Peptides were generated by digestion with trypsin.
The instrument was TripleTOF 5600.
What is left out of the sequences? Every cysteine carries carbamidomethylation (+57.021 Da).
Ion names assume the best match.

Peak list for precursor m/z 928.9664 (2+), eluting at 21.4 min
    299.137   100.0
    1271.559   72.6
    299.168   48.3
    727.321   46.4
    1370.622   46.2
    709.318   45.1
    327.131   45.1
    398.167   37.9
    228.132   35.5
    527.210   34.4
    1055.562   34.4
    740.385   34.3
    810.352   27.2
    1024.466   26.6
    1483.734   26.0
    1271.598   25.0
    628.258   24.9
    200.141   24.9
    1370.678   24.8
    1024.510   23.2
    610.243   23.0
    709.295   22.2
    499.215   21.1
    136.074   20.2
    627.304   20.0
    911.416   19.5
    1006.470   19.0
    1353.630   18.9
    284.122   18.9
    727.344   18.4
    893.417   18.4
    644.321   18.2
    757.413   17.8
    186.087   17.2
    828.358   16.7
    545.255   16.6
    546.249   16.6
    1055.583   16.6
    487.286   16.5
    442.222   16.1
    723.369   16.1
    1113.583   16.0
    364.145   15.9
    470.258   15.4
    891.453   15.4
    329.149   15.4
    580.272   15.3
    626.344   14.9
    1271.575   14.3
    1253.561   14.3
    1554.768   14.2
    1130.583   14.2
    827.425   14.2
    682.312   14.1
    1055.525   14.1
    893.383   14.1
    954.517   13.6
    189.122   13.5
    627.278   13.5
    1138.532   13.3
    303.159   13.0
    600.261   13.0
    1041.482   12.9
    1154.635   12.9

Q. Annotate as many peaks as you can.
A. 299.137 is a2+, 299.168 is int. LAN, 727.321 is b6+, 1370.622 is b12+, 709.318 is b6-H2O+, 327.131 is b2+, 398.167 is b3+, 228.132 is int. LN, 527.210 is b4+, 810.352 is b7-H2O+, 1483.734 is b13+, 628.258 is b5+, 1024.510 is b9-H2O+, 610.243 is b5-H2O+, 499.215 is a4+, 136.074 is immonium Y, 911.416 is b8-H2O+, 1353.630 is b12-NH3+, 186.087 is int. AN, 828.358 is b7+, 487.286 is y5+, 1113.583 is y11-NH3+, 364.145 is int. YAE, 470.258 is y5-NH3+, 1271.575 is b11+, 1253.561 is b11-H2O+, 1554.768 is b14+, 1130.583 is y11+, 189.122 is y2+, 1138.532 is b10-H2O+, 303.159 is y3+, 600.261 is a5+

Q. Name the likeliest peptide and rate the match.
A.
* YYAETVTTLNDVLANLG (0.99)

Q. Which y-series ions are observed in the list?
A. y2, y3, y5 and y11.

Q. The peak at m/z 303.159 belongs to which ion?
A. m/z 303.159 is assigned as y3+, that is, the last 3 residues (NLG), charge 1+.

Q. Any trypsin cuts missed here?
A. None present.